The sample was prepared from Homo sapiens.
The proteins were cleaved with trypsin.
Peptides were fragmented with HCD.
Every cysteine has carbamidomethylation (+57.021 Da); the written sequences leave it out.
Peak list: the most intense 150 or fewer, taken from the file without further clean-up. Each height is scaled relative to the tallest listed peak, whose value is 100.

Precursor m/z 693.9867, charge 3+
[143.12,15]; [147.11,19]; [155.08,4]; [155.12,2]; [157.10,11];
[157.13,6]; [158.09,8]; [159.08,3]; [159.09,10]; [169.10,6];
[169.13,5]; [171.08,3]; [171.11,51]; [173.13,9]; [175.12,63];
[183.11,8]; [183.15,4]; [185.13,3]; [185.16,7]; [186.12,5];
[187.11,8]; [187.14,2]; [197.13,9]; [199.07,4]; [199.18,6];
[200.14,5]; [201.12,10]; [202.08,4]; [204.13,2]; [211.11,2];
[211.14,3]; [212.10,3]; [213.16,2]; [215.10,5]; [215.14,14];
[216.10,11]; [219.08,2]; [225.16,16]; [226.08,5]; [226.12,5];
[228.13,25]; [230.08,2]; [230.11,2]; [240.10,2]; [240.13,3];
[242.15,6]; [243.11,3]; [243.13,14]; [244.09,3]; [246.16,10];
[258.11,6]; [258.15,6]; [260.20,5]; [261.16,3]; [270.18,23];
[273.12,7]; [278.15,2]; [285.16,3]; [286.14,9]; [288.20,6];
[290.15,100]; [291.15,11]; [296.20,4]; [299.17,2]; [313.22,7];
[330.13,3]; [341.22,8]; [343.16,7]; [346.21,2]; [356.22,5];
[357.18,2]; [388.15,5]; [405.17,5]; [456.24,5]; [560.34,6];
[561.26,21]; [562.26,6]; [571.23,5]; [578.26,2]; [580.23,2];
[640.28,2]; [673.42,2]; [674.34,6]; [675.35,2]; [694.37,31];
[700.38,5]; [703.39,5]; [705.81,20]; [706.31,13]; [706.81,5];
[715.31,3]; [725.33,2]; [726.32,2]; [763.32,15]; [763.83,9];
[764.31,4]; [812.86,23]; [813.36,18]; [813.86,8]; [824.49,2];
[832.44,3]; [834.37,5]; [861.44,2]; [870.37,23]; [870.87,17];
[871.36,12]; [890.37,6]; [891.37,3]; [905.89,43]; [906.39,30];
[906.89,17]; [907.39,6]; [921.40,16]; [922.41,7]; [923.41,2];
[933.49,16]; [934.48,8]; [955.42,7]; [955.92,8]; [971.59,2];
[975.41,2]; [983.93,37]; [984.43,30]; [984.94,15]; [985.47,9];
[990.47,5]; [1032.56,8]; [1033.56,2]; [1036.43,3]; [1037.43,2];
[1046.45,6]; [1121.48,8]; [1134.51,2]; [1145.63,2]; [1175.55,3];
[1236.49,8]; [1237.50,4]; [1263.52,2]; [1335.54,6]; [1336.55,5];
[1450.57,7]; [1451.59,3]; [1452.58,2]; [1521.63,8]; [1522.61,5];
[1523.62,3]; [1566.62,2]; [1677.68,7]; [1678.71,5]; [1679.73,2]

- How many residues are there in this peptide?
  Residues: 19.

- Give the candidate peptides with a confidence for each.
  IGVADVDMSRDSCIGVDDR
Est. probability: 0.99

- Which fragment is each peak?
  143.12	a2
157.10	GV internal
158.09	y1-NH3
171.11	b2
175.12	y1
187.11	DV-CO internal
215.10	DV internal
219.08	MS internal
228.13	GVA internal
270.18	b3
273.12	y2-NH3
286.14	VAD internal
290.15	y2
291.15	y2 isotope
313.22	a4
341.22	b4
343.16	GVAD internal
388.15	y3-NH3
405.17	y3
456.24	b5
561.26	y5
562.26	y5 isotope
674.34	y6
675.35	y6 isotope
705.81	y12^2+
706.31	y12^2+ isotope
706.81	y12^2+ 2nd isotope
763.32	y13^2+
763.83	y13^2+ isotope
812.86	y14^2+
813.36	y14^2+ isotope
813.86	y14^2+ 2nd isotope
834.37	y7
870.37	y15^2+
870.87	y15^2+ isotope
905.89	y16^2+
906.39	y16^2+ isotope
906.89	y16^2+ 2nd isotope
907.39	y16^2+ 3rd isotope
921.40	y8
922.41	y8 isotope
923.41	y8 2nd isotope
955.42	y17^2+
955.92	y17^2+ isotope
975.41	y18-NH3^2+
983.93	y18^2+
984.43	y18^2+ isotope
984.94	y18^2+ 2nd isotope
1036.43	y9
1037.43	y9 isotope

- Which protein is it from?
  SPRY domain-containing protein 4 (SPRYD4, Q8WW59), residues 102 to 120.